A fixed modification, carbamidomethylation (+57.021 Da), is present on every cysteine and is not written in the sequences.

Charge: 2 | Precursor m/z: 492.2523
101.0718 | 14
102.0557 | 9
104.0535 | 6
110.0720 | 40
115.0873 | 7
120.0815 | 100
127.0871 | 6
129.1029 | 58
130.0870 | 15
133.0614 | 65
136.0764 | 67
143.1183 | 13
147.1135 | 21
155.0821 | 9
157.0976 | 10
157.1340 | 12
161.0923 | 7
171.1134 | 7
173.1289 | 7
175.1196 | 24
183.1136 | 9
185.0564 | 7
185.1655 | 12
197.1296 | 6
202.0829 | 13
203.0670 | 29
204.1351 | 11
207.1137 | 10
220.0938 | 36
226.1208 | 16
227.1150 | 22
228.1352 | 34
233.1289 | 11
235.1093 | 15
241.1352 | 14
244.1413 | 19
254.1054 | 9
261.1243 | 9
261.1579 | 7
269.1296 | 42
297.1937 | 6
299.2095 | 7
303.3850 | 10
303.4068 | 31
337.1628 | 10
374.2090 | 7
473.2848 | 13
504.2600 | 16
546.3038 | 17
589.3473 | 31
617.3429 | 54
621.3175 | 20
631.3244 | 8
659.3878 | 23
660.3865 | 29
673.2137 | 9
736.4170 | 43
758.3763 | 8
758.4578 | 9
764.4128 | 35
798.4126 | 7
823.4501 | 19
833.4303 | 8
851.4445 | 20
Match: SRPYLFSN, probability 0.98
Molecular formula: C45H66N12O13; Calculated mass: 982.4872 Da; Share of listed intensity explained: 46%; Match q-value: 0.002; Protein: 2-amino-3-ketobutyrate coenzyme A ligase, mitochondrial (Gcat, Q9VTN9); Protein positions: 287-294; Species: Drosophila melanogaster; Order taken from the database: S1-R2, P3-Y4
Fragment annotation: 120.0815 immonium F; 133.0614 y1; 136.0764 immonium Y; 202.0829 y2-H2O; 203.0670 y2-NH3; 220.0938 y2; 227.1150 b2-NH3; 244.1413 b2; 374.2090 internal PYL; 504.2600 b4; 589.3473 a5; 617.3429 b5; 736.4170 a6; 764.4128 b6; 823.4501 a7; 833.4303 b7-H2O; 851.4445 b7

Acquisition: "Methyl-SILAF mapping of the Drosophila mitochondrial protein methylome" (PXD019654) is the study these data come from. The sample analysed here came from Drosophila melanogaster. Digest: trypsin. The experiment used HCD for fragmentation.